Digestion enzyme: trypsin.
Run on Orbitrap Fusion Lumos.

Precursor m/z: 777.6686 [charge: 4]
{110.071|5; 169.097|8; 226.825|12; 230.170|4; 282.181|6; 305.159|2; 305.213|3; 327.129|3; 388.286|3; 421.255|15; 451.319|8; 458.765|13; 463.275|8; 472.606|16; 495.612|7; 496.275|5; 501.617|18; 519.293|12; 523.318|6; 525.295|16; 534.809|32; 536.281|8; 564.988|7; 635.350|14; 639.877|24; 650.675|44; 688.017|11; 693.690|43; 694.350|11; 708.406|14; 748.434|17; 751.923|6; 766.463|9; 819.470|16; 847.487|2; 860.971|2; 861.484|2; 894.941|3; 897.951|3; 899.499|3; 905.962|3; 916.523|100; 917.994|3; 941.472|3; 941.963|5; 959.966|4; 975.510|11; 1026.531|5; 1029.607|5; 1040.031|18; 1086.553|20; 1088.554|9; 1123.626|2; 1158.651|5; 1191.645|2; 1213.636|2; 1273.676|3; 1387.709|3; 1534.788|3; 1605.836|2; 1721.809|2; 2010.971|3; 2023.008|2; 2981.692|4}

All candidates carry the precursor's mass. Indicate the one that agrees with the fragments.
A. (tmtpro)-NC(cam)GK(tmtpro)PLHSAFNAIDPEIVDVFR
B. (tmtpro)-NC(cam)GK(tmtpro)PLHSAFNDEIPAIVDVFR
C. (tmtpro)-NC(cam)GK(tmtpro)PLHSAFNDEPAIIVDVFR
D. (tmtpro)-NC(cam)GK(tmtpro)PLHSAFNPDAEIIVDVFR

B fits best. Matched b and y ions: 17 for A, 26 for B, 24 for C and 17 for D.

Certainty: very high
Annotation:
y(3): 421.255
y(4): 536.281
y(5): 635.350
y(6): 748.434
y(7): 819.470
y(8): 916.523
y(8)++: 458.765
y(9): 1029.607
y(10): 1158.651
y(11): 1273.676
y(12): 1387.709
y(13): 1534.788
y(14): 1605.836
b(4)++: 534.809
b(6)++: 639.877
b(7)++: 708.406
b(7)+++: 472.606
b(8)++: 751.923
b(8)+++: 501.617
b(9)+++: 525.295
b(10)++: 860.971
b(11)++: 917.994
b(12)++: 975.510
b(12)+++: 650.675
b(13)++: 1040.031
b(13)+++: 693.690
y(2)-NH3: 305.159
y(8)-NH3: 899.499
y(18)-NH3: 2023.008
int. PA: 169.097
int. IPA: 282.181
int. PAIVD: 496.275
imm(H): 110.071
tag ion: 305.213